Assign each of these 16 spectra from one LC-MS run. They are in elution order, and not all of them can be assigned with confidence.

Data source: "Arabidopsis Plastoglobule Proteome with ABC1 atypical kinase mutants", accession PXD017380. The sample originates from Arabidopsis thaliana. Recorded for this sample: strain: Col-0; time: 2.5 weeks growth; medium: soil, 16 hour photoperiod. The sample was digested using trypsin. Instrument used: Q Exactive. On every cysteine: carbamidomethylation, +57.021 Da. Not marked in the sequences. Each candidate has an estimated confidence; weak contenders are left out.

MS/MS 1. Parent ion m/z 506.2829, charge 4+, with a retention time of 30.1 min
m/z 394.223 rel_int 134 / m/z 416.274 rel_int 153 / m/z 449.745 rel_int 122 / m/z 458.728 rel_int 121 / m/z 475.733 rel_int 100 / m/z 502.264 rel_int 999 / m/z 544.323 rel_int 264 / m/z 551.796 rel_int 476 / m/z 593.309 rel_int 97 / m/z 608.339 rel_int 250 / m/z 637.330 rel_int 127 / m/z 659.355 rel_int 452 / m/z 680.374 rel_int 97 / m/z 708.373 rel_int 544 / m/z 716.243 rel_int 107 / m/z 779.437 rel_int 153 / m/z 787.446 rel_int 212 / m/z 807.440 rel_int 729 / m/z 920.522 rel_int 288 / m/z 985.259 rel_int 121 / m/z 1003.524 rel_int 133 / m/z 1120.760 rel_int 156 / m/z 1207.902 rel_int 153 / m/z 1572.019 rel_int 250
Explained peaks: 544.32 y5, 659.36 y6, 787.45 y7, 394.22 y7++, 1003.52 y9, 502.26 y9++, 551.80 y10++, 608.34 y11++, 637.33 b6, 708.37 b7, 807.44 b8, 920.52 b9, 449.75 y8-H2O++, 680.37 a7
Best candidate: ITLHGDAVLVSEKDQAAVR (good)
PTMs: none | Intensity explained: 77%

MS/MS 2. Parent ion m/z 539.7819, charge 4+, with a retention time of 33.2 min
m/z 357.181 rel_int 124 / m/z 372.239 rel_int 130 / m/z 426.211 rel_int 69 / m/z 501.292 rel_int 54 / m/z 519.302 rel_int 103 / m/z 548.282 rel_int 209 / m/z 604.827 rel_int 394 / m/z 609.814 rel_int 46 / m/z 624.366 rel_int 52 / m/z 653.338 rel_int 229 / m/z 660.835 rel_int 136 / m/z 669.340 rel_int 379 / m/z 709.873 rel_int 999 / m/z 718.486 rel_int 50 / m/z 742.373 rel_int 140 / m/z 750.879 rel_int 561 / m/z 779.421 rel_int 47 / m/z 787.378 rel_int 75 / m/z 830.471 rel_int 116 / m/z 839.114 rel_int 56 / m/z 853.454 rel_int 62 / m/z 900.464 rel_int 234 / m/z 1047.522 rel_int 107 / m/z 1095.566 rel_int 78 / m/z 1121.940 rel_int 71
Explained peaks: 624.37 y5, 1095.57 y9, 548.28 y9++, 604.83 y10++, 669.34 y11++, 750.88 y12++, 900.46 y15++, 357.18 b3, 660.84 y11-NH3++, 742.37 y12-NH3++
Best candidate: VQELSVYEINELDRHSPK (good)
PTMs: none | Intensity explained: 51%

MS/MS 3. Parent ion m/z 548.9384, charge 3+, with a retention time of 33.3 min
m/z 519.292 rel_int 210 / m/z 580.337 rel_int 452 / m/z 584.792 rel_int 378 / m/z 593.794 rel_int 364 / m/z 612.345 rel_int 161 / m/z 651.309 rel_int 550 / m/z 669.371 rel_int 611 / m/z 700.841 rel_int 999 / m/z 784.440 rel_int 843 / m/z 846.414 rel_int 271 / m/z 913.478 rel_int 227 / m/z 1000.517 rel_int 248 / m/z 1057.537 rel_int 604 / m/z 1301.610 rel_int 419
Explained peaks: 784.44 y7, 913.48 y8, 1000.52 y9, 1057.54 y10, 593.79 y11++, 1301.61 y12, 651.31 y12++, 700.84 y13++, 584.79 y11-H2O++
Best candidate: MIVDEGSEGFGFTKK (firm)
PTMs: none | Intensity explained: 73%

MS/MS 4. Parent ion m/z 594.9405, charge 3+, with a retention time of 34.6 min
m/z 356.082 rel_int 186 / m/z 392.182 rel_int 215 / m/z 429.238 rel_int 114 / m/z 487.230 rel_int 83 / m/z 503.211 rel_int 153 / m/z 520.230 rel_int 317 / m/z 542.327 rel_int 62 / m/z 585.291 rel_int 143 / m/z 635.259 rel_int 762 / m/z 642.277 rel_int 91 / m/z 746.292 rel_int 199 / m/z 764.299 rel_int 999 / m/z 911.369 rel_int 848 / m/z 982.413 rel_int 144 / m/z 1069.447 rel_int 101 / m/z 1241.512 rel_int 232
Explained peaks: 520.23 y4, 635.26 y5, 764.30 y6, 911.37 y7, 982.41 y8, 1069.45 y9, 1241.51 y11, 429.24 b4, 542.33 b5, 503.21 y4-NH3, 746.29 y6-H2O
Best candidate: VISELGDSAFEDQCGR (firm)
PTMs: only the fixed ones | Intensity explained: 85%

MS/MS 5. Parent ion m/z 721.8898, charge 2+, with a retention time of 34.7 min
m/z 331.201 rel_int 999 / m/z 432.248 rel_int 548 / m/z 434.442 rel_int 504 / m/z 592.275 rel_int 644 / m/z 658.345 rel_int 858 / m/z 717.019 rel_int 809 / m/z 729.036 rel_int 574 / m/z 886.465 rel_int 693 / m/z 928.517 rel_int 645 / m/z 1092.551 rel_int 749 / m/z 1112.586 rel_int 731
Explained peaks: 331.20 y3, 432.25 y4, 886.47 y8, 1112.59 b11
Best candidate: SADGLLHVAFTPSK (tentative)

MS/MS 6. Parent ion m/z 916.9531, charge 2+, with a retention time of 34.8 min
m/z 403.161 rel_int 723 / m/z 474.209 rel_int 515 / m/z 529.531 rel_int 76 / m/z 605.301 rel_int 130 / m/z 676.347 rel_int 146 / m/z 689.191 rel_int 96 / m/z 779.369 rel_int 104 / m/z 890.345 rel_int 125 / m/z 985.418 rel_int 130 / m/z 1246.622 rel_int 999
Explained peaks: 605.30 y5, 676.35 y6, 1246.62 y13, 403.16 b3
Best candidate: [-17.0265]-QYQALGGGANTIAHGYTK (tentative)

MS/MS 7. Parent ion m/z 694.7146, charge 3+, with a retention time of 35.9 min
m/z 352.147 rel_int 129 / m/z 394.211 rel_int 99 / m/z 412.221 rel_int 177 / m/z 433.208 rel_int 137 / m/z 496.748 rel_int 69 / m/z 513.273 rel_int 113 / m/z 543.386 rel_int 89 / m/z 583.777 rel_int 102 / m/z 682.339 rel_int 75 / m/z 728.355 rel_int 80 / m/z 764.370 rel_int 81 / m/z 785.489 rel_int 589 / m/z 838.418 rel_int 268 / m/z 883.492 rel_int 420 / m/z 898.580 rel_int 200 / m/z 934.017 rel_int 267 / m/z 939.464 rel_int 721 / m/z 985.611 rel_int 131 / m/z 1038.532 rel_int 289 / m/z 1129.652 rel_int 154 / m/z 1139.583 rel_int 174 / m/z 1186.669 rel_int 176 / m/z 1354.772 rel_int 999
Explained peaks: 543.39 y5, 785.49 y7, 898.58 y8, 985.61 y9, 1129.65 y11, 1186.67 y12, 1354.77 y14, 883.49 y18++, 934.02 y19++, 728.36 b7, 496.75 b11-H2O++, 583.78 b13-H2O++, 412.22 int. PDKA
Best candidate: SQTPDKAPAGGSSINQLLGIK (good)
PTMs: none | Intensity explained: 62%
Probable co-eluting peptide: SYTVTGVEMFQK, charge 2, m/z 695.34; its peaks: 838.42 y7, 939.46 y8, 1038.53 y9, 1139.58 y10

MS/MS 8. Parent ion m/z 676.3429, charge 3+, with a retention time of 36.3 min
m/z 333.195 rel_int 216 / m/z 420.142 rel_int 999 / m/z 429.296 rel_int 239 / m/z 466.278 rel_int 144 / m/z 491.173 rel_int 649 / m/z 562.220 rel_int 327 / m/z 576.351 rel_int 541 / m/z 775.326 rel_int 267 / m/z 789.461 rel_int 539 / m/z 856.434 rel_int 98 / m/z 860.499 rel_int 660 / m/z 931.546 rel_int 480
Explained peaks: 789.46 y6, 860.50 y7, 931.55 y8, 466.28 y8++
Best candidate: AM[+15.9949]YQARETEAAMKLLER (tentative)

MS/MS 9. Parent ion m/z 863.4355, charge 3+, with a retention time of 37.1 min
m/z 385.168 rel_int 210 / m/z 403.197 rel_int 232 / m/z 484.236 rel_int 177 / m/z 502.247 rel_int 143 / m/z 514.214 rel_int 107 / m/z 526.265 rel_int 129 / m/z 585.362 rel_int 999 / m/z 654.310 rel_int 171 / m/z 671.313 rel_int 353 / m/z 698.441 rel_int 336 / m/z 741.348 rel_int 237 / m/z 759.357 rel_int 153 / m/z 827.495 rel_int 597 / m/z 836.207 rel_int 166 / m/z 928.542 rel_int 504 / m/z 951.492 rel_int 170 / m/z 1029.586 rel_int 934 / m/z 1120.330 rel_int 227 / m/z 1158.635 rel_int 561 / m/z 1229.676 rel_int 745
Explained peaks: 585.36 y5, 698.44 y6, 827.50 y7, 928.54 y8, 1029.59 y9, 1158.64 y10, 1229.68 y11, 502.25 b5, 759.36 b8, 385.17 b4-H2O, 484.24 b5-H2O, 741.35 b8-H2O
Best candidate: ATTEVGEAPATTTEAETTELPEIVK (good)
PTMs: none | Intensity explained: 78%

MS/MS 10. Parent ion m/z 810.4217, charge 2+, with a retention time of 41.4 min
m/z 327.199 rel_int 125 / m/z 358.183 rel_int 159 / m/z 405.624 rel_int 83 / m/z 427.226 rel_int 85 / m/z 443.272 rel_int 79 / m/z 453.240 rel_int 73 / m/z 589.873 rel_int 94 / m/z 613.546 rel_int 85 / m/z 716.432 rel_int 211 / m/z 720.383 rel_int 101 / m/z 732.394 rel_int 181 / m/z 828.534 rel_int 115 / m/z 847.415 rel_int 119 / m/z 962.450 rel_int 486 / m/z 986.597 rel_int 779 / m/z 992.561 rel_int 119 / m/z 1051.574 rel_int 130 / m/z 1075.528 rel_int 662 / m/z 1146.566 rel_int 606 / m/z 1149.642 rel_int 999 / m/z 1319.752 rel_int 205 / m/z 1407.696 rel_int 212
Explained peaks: 732.39 y6, 847.42 y7, 962.45 y8, 1075.53 y9, 1146.57 y10, 1407.70 y12, 327.20 b3
Best candidate: VLNFAIDDSVLEER (firm)
PTMs: none | Intensity explained: 42%

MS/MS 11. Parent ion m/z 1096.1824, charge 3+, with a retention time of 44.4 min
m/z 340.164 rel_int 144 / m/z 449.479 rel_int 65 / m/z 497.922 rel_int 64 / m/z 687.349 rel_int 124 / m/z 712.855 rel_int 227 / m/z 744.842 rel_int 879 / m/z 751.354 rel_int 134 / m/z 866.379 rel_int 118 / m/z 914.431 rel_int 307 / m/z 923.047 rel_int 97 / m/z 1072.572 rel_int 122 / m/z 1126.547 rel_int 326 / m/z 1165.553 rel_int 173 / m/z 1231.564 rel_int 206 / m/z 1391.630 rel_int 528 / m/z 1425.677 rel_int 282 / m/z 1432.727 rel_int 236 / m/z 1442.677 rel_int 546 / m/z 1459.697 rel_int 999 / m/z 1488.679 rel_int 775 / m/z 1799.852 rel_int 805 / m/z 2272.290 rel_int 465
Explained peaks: 751.35 y7, 866.38 y8, 1165.55 y10, 1391.63 y12, 1488.68 y13, 744.84 y13++, 914.43 y17++, 1126.55 b10, 1459.70 b12, 687.35 y7-CH4SO, 1442.68 b12-NH3, 340.16 int. PGAN
Best candidate: QVQDDGDRLVWFPGANPPEWLDGSM[+15.9949]IGDR (good)
PTMs: oxidation on M25 | Intensity explained: 66%

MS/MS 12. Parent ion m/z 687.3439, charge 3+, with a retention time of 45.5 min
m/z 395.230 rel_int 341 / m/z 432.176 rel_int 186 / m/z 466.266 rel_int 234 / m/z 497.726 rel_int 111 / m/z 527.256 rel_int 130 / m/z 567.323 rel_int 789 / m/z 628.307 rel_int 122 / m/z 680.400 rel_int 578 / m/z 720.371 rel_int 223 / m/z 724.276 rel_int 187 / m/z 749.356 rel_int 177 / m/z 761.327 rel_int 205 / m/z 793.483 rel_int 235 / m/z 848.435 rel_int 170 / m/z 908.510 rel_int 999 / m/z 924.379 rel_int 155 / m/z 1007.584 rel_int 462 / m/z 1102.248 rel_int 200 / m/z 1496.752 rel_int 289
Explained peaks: 395.23 y3, 466.27 y4, 567.32 y5, 680.40 y6, 793.48 y7, 908.51 y8, 1007.58 y9, 761.33 b7, 432.18 int. SQTD
Best candidate: ETVSQTDYEVDLITAFTK (firm)
PTMs: none | Intensity explained: 70%

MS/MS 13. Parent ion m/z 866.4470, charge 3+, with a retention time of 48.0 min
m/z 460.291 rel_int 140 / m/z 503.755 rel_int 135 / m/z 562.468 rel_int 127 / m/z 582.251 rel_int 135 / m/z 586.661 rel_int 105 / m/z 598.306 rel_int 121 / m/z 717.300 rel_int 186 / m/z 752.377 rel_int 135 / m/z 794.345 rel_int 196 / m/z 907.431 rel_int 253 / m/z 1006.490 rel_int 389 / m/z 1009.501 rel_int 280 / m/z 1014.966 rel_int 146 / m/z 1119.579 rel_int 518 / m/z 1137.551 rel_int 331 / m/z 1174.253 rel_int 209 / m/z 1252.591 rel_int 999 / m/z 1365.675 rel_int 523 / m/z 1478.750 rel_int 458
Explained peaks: 460.29 y4, 1009.50 y8, 1137.55 y9, 1252.59 y10, 1365.68 y11, 1478.75 y12, 794.35 b7, 907.43 b8, 1006.49 b9, 1119.58 b10
Best candidate: YM[+15.9949]TGLPDIVIILDQQEEYTALR (good)
PTMs: oxidation on M2 | Intensity explained: 76% | Protein match: Small ribosomal subunit protein uS2c (rps2, P56797)

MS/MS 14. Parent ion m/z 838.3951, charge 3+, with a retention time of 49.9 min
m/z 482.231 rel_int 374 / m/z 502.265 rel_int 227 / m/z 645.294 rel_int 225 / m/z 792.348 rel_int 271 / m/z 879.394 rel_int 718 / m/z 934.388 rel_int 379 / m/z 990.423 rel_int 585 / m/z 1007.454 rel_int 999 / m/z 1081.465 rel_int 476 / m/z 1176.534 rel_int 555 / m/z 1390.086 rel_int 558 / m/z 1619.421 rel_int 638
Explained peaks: 482.23 y4, 645.29 y5, 879.39 y7, 1007.45 y8, 934.39 b8, 1081.47 b9, 990.42 y8-NH3, 1176.53 b10-H2O
Best candidate: TIGEM[+15.9949]EQEFLQALQSFYYDGK (good)
PTMs: oxidation on M5 | Intensity explained: 72%

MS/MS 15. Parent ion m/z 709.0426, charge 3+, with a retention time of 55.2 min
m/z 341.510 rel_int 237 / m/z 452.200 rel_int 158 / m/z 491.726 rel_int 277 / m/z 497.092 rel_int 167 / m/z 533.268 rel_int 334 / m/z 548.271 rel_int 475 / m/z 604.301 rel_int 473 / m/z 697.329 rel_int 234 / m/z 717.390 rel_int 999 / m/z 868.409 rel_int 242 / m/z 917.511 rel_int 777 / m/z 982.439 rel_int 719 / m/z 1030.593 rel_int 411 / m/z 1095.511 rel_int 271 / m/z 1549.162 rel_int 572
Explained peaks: 533.27 y5, 604.30 y6, 717.39 y7, 917.51 y9, 1030.59 y10, 697.33 b6, 868.41 b8, 982.44 b9, 491.73 b9++, 1095.51 b10, 548.27 b10++
Best candidate: HLSDPFGNNLLTVIAGTAER (good)
PTMs: none | Intensity explained: 82%

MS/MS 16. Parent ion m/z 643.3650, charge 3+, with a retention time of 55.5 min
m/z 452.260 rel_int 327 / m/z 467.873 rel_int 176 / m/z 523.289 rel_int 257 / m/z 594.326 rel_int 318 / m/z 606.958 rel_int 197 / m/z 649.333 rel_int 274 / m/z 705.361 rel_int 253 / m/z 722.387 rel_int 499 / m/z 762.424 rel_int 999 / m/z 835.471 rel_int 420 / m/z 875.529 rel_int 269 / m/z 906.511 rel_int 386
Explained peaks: 523.29 y5, 594.33 y6, 722.39 y7, 835.47 y8, 906.51 y9, 649.33 b6, 762.42 b7, 705.36 y7-NH3
Best candidate: LAM[+15.9949]VAFLIFALQAAFTGK (good)
PTMs: oxidation on M3 | Intensity explained: 78%